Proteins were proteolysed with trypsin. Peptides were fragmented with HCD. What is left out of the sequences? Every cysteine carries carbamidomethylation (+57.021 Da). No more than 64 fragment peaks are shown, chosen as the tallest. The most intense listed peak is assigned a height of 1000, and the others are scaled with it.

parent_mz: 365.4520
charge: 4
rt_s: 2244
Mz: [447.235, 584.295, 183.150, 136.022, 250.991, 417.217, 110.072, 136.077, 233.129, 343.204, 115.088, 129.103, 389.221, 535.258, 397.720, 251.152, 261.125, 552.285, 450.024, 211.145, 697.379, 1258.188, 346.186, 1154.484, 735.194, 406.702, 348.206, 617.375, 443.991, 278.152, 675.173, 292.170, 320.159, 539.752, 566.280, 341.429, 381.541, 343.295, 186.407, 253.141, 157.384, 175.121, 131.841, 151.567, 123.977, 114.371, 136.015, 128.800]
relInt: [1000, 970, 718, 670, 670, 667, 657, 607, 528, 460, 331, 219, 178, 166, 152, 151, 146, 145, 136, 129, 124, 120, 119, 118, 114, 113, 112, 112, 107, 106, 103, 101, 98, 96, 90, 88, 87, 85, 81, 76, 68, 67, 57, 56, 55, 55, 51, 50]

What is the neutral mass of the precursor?
M = (m/z − 1.00728) × 4 = 1457.779 Da.

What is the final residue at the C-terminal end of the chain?
Arginine, i.e. R.

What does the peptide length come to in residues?
Number of residues: 12.

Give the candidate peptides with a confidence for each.
1. YKPYLPLHTNGR: confident

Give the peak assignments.
m/z 175.12: y1
m/z 346.19: y3
m/z 447.24: y4
m/z 584.30: y5
m/z 697.38: y6
m/z 233.13: y6+++
m/z 397.72: y7++
m/z 292.17: b2
m/z 389.22: b3
m/z 552.29: b4
m/z 566.28: y5-H2O
m/z 535.26: b4-NH3
m/z 183.15: int(LP-CO)
m/z 211.15: int(LP)
m/z 251.15: int(LH)
m/z 261.13: int(PY)
m/z 348.21: int(PLH)
m/z 110.07: immonium H
m/z 136.08: immonium Y

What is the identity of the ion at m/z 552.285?
Identity of m/z 552.285: b4 - the first 4 residues (YKPY), charge 1+.

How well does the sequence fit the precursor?
The calculated value is m/z 365.4518, and the resulting error is +0.7 ppm.

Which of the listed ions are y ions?
y1, y3, y4, y5, y6 and y7.

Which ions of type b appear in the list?
b2, b3 and b4.